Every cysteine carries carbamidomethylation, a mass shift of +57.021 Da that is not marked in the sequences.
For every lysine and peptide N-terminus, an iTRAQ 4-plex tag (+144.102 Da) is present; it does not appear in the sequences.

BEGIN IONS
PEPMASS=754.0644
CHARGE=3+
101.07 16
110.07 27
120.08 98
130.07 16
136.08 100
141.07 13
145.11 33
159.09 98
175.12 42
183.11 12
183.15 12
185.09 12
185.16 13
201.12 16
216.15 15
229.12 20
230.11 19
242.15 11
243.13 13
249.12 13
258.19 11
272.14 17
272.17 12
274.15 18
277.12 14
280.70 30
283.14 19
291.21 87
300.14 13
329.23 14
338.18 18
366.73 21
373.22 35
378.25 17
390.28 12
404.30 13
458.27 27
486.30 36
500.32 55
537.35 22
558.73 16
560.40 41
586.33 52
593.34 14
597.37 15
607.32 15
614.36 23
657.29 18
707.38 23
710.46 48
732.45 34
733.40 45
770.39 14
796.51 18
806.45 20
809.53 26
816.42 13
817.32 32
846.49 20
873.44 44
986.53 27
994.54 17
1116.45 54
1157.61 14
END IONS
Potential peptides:
- ALEQFLQEYFDGN(deam)LKR | 99%
Backbone bonds with an ion: 11 of 15
Protein match: Protein disulfide-isomerase A3 (Pdia3, P27773)
Position in protein: 348-363
Organism: Mus musculus
Neutral mass: 2259.171 Da
Matched peaks:
mz,ion
175.12,y1
560.40,y3
280.70,y3^2+
732.45,y5
366.73,y5^2+
994.54,y7
1157.61,y8
216.15,b1
329.23,b2
458.27,b3
586.33,b4
733.40,b5
846.49,b6
101.07,imm Q
120.08,imm F
136.08,imm Y
145.11,cleaved tag

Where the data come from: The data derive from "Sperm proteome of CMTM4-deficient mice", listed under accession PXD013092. The sample derives from Mus musculus. Sample details: material: sperm; itraq mix: Cmtm4 knockout and wild type. Proteolysis: trypsin. Mass spectrometer: Q Exactive.